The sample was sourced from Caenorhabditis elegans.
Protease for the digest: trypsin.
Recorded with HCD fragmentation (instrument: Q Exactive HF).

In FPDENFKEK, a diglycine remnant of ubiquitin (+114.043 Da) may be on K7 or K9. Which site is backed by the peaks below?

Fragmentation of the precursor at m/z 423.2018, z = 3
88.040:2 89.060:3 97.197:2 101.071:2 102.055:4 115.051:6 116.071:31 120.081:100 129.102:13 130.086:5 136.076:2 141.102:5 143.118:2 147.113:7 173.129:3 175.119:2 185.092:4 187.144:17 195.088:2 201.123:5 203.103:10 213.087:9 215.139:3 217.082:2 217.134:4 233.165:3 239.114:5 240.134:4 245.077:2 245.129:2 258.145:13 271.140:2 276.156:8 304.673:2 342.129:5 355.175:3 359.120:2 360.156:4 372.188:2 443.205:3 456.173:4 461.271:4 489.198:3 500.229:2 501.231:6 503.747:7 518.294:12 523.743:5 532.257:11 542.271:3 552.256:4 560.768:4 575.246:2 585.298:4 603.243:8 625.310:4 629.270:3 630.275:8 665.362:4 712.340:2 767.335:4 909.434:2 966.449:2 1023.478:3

ion(s): y1 at 147.113 and y2 at 276.156 | fits: K7 | does not fit: K9. The modification is on K7: FPDENFK(gg)EK.

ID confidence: almost certain
Marked peaks:
147.113	y1
276.156	y2
518.294	y3
665.362	y4
1023.478	y7
560.768	y8²⁺
245.129	b2
360.156	b3
489.198	b4
603.243	b5
129.102	y1-H2O
130.086	y1-NH3
258.145	y2-H2O
552.256	y8-NH3²⁺
217.134	a2
575.246	a5
185.092	int. PD-CO
213.087	int. PD
217.082	int. DE-CO
245.077	int. DE
342.129	int. PDE
359.120	int. DEN
372.188	int. K(gg)E
456.173	int. PDEN
88.040	Imm-D
102.055	Imm-E
120.081	Imm-F